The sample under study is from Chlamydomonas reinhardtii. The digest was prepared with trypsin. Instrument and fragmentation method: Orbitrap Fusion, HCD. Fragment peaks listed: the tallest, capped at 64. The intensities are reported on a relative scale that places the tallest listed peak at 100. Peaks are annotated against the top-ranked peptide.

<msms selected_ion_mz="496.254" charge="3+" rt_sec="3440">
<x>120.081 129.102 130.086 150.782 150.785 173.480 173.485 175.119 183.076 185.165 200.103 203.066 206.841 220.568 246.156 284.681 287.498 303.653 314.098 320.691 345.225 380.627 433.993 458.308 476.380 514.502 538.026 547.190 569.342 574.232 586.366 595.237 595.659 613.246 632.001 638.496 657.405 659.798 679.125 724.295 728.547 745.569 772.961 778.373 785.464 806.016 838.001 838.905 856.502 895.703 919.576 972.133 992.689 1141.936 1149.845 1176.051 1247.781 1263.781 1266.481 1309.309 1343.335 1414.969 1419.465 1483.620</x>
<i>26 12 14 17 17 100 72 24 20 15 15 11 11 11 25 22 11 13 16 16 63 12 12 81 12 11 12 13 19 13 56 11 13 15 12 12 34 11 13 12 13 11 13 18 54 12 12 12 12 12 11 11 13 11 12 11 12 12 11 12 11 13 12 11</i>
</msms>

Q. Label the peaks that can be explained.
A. y1 at 175.119 | b2-18 at 183.076 | int AGA at 200.103 | y2 at 246.156 | y6-17^2 at 320.691 | y3 at 345.225 | y4 at 458.308 | y5-17 at 569.342 | y5 at 586.366 | b6-18 at 613.246 | y6 at 657.405 | y8 at 785.464 | y9 at 856.502

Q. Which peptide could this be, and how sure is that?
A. EAVDDTAGAAQIVAR (prob. 0.99)